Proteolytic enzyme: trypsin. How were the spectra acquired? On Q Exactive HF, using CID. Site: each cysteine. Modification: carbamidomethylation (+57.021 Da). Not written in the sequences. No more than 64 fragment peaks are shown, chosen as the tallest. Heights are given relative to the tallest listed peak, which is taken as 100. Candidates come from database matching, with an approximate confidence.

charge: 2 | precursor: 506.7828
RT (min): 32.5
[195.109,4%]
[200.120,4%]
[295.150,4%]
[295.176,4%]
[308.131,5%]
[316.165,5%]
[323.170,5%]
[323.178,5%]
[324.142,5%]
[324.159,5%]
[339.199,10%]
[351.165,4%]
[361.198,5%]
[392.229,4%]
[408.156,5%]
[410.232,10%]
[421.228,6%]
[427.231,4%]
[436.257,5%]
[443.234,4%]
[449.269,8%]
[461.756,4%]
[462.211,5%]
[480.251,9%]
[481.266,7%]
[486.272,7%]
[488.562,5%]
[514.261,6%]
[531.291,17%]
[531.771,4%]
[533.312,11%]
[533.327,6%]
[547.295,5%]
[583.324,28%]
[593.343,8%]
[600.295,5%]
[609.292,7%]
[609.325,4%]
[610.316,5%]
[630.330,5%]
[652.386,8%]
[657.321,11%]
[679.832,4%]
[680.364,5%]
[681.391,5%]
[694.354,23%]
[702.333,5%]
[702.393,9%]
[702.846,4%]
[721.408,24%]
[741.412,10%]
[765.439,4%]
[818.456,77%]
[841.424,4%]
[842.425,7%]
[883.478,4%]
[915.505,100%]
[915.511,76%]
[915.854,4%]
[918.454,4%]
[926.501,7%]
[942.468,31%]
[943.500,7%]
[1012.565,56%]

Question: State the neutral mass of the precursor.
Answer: 1011.551 Da, found by subtracting 1.00728 from the m/z and multiplying the difference by 2.

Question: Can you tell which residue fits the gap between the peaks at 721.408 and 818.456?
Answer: A gap of 97.048 fits proline (P), residue mass 97.053.

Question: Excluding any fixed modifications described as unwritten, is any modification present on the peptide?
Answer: No, nothing to report.

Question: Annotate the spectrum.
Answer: b2 (195.109), y2-NH3 (316.165), internal PPQ (323.170), internal PQI (339.199), internal PPQI (436.257), y3 (480.251), internal PQIF (486.272), b5 (533.312), internal PPQIF (583.324), y4 (593.343), b6 (680.364), y5 (721.408), y6 (818.456), y7 (915.511), p (1012.565)

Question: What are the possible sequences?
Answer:
#1 PPPQIFWK (prob. 0.99)

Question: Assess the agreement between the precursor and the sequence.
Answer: Calc. m/z 506.7844, error -3.1 ppm.

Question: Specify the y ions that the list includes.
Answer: y3, y4, y5, y6 and y7.